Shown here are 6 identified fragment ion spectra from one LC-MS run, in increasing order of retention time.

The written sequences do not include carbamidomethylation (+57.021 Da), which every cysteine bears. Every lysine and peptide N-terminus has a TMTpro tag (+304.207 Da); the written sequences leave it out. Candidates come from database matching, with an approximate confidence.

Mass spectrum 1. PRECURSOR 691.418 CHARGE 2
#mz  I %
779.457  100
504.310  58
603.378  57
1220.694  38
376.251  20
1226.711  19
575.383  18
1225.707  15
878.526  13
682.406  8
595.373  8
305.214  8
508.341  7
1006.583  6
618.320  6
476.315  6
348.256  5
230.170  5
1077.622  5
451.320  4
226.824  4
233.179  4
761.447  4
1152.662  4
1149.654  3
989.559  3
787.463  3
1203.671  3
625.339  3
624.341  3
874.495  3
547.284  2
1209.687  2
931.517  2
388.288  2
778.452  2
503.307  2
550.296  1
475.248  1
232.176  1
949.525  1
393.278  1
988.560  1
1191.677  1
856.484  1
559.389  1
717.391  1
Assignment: AQVPSSGK, confident, 99%
Calculated monoisotopic mass: 1380.8222 Da
Measured neutral mass: 1380.821 Da
Annotation:
whole tag 305.214
a1 348.256
b1 376.251
y1 451.320
a2 476.315
b2 504.310
y2 508.341
a3 575.383
y3 595.373
b3 603.378
y4 682.406
y5-H2O 761.447
y5 779.457
b5 787.463
b6-H2O 856.484
b6 874.495
y6 878.526
b7 931.517
y7-NH3 989.559
y7 1006.583

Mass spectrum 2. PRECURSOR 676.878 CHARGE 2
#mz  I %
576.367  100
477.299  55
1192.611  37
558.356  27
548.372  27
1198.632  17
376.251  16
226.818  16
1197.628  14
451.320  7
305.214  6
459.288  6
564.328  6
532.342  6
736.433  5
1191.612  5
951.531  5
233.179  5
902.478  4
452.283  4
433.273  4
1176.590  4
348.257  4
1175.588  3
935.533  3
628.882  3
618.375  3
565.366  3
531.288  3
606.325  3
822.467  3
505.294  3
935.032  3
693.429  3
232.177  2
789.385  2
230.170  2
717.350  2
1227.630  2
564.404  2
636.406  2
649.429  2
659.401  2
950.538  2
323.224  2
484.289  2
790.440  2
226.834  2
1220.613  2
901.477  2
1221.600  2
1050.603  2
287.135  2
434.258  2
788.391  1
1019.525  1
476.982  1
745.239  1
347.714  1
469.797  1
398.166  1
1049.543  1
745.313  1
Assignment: FLAGEQVER, probable, 90%
Calculated monoisotopic mass: 1351.7421 Da
Measured neutral mass: 1351.741 Da
Annotation:
y2-NH3 287.135
whole tag 305.214
b1 452.283
y4 531.288
b2 565.366
b3 636.406
b4 693.429
y6 717.350
y7 788.391
b5 822.467
y8 901.477
b6 950.538

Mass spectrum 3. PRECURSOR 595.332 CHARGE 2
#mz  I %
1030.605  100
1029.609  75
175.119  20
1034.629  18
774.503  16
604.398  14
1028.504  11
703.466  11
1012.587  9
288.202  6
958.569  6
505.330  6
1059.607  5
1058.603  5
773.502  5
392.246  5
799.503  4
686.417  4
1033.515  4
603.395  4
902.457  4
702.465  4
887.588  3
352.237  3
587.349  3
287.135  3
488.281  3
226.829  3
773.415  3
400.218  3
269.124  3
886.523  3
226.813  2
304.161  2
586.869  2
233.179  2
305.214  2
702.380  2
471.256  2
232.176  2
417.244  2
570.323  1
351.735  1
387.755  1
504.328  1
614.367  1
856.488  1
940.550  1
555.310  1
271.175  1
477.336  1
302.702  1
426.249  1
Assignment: YSFAELR, probable, 90%
Calculated monoisotopic mass: 1188.6464 Da
Measured neutral mass: 1188.649 Da
Annotation:
y1 175.119
y2-NH3 271.175
y2 288.202
whole tag 305.214
y3-NH3 400.218
y3 417.244
y4-NH3 471.256
y4 488.281
b2 555.310
b3 702.380
b4 773.415
b5 902.457
Probably co-isolated: SIVVAIER/2 at m/z 595.87, with y2 304.161, b2 505.330, y5 587.349, b3 604.398, y6 686.417, b4 703.466, b5 774.503, y7 799.503, b6 887.588

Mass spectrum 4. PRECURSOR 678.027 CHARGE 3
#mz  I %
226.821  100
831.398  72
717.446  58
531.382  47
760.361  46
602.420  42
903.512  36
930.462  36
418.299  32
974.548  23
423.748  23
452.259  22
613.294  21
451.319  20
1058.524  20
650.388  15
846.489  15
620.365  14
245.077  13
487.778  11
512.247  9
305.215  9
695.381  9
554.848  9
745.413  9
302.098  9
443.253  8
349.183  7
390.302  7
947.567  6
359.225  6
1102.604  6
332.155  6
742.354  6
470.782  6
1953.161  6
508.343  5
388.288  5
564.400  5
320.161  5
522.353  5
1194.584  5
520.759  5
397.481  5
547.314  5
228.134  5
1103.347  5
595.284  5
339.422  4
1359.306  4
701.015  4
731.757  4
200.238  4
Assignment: LLADEGAQVAFTYSSR, confident, 99%
Calculated monoisotopic mass: 2031.0598 Da
Measured neutral mass: 2031.059 Da
Annotation:
internal QV 228.134
internal DE 245.077
internal DEG 302.098
whole tag 305.215
internal AFT 320.161
y3-NH3 332.155
y3 349.183
a1 390.302
b1 418.299
y4 512.247
y9-H2O++ 520.759
b2 531.382
y5-H2O 595.284
b3 602.420
y5 613.294
b4 717.446
y6-H2O 742.354
y6 760.361
y7 831.398
b5 846.489
b6 903.512
y8 930.462
b7 974.548
y9 1058.524
b8 1102.604

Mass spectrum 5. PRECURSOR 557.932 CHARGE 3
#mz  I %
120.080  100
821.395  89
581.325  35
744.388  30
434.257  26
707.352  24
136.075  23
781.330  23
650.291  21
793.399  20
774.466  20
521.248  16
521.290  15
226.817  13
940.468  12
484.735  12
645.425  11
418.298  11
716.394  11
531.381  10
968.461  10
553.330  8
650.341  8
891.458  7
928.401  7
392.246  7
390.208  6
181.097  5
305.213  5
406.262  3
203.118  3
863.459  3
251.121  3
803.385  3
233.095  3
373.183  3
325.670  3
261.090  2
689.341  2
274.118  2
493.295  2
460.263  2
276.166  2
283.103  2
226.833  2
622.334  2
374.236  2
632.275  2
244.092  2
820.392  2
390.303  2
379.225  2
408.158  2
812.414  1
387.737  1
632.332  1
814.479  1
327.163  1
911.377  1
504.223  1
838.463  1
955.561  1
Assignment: EFYFMEMNTR, confident, 99%
Calculated monoisotopic mass: 1670.7757 Da
Measured neutral mass: 1670.774 Da
Annotation:
imm(F) 120.080
imm(Y) 136.075
internal ME-CO 233.095
internal ME 261.090
y2 276.166
whole tag 305.213
y3-NH3 373.183
y3 390.208
a1 406.262
internal FME 408.158
b1 434.257
y4-NH3 504.223
y4 521.248
a2 553.330
b2 581.325
y5-H2O 632.275
y5 650.291
a3 716.394
b3 744.388
y6 781.330
a4 863.459
b4 891.458
y7-NH3 911.377
y7 928.401

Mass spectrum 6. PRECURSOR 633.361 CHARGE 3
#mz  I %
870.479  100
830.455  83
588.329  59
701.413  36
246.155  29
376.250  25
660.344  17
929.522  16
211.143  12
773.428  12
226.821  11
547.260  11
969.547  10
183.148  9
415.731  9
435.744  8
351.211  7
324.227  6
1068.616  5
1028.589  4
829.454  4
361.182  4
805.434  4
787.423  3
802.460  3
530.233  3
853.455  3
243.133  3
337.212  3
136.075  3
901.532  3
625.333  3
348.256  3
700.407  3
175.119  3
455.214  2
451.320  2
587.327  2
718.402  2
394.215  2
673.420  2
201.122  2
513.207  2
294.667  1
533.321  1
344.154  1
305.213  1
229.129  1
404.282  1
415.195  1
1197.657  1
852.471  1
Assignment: APDIEVVPLIWDAR, confident, 99%
Calculated monoisotopic mass: 1897.0634 Da
Measured neutral mass: 1897.061 Da
Annotation:
y1 175.119
internal PL-CO 183.148
internal PL 211.143
y2-NH3 229.129
internal IE 243.133
y2 246.155
whole tag 305.213
internal PLI 324.227
y3-NH3 344.154
a1 348.256
y3 361.182
b1 376.250
internal IWD 415.195
y7++ 435.744
internal PDIE 455.214
y4-NH3 530.233
y4 547.260
b3 588.329
internal PLIWD 625.333
y5 660.344
a4 673.420
b4 701.413
y6 773.428
a5 802.460
b5 830.455
y7-H2O 852.471
y7-NH3 853.455
y7 870.479
a6 901.532
b6 929.522
y8 969.547
b7 1028.589
y9 1068.616
y10 1197.657

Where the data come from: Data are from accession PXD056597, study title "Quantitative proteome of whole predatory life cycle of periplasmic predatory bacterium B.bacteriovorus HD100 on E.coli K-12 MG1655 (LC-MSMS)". Organism: Bdellovibrio bacteriovorus HD100. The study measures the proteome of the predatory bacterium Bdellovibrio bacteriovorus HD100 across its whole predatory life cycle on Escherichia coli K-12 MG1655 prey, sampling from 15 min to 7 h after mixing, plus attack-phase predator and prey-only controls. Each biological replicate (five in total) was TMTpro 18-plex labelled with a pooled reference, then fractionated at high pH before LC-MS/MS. Sample details: strain: HD100 and K-12 MG1655; material: cell pellet; genotype: wild type; medium: Ca/HEPES buffer. Digest: trypsin. Source instrument: Orbitrap Fusion Lumos.